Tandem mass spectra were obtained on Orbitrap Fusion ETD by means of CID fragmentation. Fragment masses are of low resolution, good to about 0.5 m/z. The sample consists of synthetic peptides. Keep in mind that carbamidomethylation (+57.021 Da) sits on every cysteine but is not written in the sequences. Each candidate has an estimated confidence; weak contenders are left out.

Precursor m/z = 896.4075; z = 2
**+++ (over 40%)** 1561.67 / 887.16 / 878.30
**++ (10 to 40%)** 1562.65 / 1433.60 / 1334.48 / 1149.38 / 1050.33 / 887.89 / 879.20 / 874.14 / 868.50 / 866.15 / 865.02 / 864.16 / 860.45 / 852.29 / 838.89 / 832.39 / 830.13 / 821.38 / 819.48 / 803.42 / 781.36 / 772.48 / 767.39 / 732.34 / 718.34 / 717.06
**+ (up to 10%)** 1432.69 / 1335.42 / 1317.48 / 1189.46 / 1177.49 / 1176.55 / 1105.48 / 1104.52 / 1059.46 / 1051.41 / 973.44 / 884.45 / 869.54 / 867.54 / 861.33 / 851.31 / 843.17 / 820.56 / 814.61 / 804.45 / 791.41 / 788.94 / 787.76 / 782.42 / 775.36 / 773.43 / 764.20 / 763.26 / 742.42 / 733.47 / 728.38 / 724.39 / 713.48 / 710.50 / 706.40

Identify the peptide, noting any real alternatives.
VGTTVGQVCATDKDEPD (99%)

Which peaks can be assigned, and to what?
718.34: y6, 724.39: b8-H2O, 742.42: b8, 781.36: b15 2+, 884.45: b9-H2O, 887.16: p-H2O 2+, 973.44: b10, 1050.33: y9, 1051.41: y9 M+1, 1149.38: y10, 1189.46: b12, 1334.48: y12, 1335.42: y12 M+1, 1432.69: b14, 1433.60: y13, 1561.67: b15, 1562.65: b15 M+1

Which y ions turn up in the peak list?
y6, y9, y10, y12 and y13.

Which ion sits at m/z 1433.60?
The peak at m/z 1433.60 comes from y13, that is, the last 13 residues (VGQVCATDKDEPD), charge 1+.